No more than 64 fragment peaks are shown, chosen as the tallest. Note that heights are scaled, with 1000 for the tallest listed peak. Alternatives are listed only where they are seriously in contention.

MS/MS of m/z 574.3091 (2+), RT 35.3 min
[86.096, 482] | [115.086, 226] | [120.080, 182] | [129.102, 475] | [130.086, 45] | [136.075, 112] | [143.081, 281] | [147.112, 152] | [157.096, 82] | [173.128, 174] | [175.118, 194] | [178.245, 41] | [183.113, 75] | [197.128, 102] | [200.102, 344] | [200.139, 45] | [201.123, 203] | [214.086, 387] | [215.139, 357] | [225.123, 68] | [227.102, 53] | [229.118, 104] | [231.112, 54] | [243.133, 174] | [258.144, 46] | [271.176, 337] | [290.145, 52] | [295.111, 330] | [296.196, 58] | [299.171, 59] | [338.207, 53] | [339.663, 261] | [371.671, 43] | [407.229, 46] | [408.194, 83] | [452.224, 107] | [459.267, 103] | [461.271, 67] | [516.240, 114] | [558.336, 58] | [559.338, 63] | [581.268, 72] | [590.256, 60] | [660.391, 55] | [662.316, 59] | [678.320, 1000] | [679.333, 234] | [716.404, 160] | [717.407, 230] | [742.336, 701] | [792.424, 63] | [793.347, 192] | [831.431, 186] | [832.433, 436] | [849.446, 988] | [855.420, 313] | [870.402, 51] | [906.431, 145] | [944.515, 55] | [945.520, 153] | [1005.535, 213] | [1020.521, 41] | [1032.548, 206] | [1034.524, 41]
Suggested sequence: AAGVGLW[Dioxidation]NSIK, 45% or AAGVGIW[Dioxidation]NSIK, 45%
These differ only by I and L, which have the same mass.
Precursor neutral mass: 1146.604 Da
Peaks accounted for under the best match:
[86.096, 482] imm(L/I) | [115.086, 226] a2+ | [120.080, 182] ? | [129.102, 475] y1-H2O+ | [130.086, 45] y1-NH3+ | [136.075, 112] ? | [143.081, 281] b2+ | [147.112, 152] y1+ | [157.096, 82] ? | [173.128, 174] ? | [175.118, 194] ? | [178.245, 41] ? | [183.113, 75] ? | [197.128, 102] ? | [200.102, 344] b3+ | [200.139, 45] ? | [201.123, 203] ? | [214.086, 387] ? | [215.139, 357] ? | [225.123, 68] ? | [227.102, 53] ? | [229.118, 104] ? | [231.112, 54] ? | [243.133, 174] ? | [258.144, 46] ? | [271.176, 337] a4+ | [290.145, 52] ? | [295.111, 330] ? | [296.196, 58] ? | [299.171, 59] b4+ | [338.207, 53] ? | [339.663, 261] ? | [371.671, 43] ? | [407.229, 46] ? | [408.194, 83] ? | [452.224, 107] ? | [459.267, 103] ? | [461.271, 67] y4+ | [516.240, 114] ? | [558.336, 58] ? | [559.338, 63] ? | [581.268, 72] ? | [590.256, 60] ? | [660.391, 55] ? | [662.316, 59] y5-NH3+ | [678.320, 1000] ? | [679.333, 234] y5+ | [716.404, 160] ? | [717.407, 230] ? | [742.336, 701] ? | [792.424, 63] y6+ | [793.347, 192] ? | [831.431, 186] y7-H2O+ | [832.433, 436] ? | [849.446, 988] y7+ | [855.420, 313] ? | [870.402, 51] b9-H2O+ | [906.431, 145] ? | [944.515, 55] ? | [945.520, 153] ? | [1005.535, 213] y9+ | [1020.521, 41] ? | [1032.548, 206] ? | [1034.524, 41] ?

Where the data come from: Biological source: Prevotella intermedia ATCC 25611 = DSM 20706. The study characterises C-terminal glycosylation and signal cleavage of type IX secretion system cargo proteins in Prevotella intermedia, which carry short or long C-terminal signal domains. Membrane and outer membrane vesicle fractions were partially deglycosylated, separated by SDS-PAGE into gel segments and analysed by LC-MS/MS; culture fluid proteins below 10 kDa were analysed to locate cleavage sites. Sample details: strain: ATCC 25611; medium: brain-heart infusion and tryptic soy broth with hemin, vitamin K and cysteine; time: 24 h growth. The digest was prepared with trypsin. MS instrument: Orbitrap Fusion Lumos.